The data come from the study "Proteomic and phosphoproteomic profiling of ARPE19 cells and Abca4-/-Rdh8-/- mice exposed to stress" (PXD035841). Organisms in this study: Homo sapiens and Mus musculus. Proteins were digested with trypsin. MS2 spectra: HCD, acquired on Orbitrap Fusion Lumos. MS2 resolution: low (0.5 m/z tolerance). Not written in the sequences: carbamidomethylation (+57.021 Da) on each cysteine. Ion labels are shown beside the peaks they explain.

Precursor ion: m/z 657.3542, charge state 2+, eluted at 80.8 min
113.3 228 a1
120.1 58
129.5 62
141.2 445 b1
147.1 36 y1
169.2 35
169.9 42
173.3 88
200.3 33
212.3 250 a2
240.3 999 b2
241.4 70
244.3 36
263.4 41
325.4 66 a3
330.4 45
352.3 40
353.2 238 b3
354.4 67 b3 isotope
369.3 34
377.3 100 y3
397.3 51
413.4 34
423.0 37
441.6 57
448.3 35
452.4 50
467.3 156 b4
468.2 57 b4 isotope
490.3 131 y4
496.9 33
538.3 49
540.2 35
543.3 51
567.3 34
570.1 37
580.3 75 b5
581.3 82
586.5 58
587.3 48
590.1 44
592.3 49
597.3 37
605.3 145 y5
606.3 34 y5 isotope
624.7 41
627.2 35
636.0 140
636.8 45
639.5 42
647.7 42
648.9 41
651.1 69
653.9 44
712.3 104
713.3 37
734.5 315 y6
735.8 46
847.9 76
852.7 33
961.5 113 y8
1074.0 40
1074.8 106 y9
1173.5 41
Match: (carb)-PVINIEDLTEK, very likely, 85%; else anything else, long shot, 15%
Modifications: carbamylation on the N-terminus
Cleavages seen: 9 of 10
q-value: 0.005
Order not fixed by the main ion series: T9-E10